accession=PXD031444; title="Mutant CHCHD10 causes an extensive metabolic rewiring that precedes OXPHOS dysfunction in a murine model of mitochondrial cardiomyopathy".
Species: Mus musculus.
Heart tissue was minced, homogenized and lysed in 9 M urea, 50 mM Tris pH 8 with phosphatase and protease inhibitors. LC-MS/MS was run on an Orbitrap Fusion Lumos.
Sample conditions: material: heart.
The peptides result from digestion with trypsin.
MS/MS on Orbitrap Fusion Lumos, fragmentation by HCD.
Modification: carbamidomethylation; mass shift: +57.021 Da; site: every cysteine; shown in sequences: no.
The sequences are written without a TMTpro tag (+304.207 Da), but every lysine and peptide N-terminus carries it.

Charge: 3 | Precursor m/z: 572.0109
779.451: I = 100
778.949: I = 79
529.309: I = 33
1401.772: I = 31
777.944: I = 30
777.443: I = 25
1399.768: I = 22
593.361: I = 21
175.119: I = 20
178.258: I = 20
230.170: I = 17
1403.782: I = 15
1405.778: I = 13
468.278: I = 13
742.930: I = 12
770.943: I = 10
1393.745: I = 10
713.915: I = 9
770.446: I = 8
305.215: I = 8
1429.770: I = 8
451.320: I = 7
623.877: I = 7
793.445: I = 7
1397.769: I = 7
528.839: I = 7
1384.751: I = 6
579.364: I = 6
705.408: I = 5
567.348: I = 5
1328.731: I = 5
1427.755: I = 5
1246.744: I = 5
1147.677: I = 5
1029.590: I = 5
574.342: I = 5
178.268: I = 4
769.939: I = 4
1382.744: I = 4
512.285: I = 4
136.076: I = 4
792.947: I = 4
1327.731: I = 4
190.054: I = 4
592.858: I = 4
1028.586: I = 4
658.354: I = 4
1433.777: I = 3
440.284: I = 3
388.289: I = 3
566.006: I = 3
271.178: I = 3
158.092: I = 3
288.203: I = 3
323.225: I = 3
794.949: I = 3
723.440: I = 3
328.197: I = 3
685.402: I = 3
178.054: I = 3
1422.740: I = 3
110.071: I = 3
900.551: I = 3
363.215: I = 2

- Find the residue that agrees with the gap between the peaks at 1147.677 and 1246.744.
  Spacing 99.067 -> valine (V), residue mass 99.068.

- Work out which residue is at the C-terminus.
  Arginine (R).

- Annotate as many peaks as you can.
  [(175.119, "y1 +R"), (288.203, "y2 +L"), (529.309, "y5 +PSG"), (658.354, "y6 +E"), (1147.677, "y8 +GK"), (574.342, "y8(2+)"), (1246.744, "y9 +V"), (623.877, "y9(2+)"), (468.278, "b1 +Y"), (567.348, "b2 +V"), (528.839, "b4(2+) +GK"), (593.361, "b5(2+) +E"), (685.402, "b7(2+) +PS"), (713.915, "b8(2+) +G"), (158.092, "y1-NH3"), (271.178, "y2-NH3"), (328.197, "y3-NH3"), (512.285, "y5-NH3"), (440.284, "a1"), (566.006, "precursor-H2O(3+)"), (136.076, "Imm-Y"), (305.215, "tag ion")]

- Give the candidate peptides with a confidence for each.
  YVGKEPSGLR
Confidence: near certain, 99%

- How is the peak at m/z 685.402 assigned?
  The ion at m/z 685.402 is b7(2+), corresponding to the first 7 residues (YVGKEPS), charge 2+.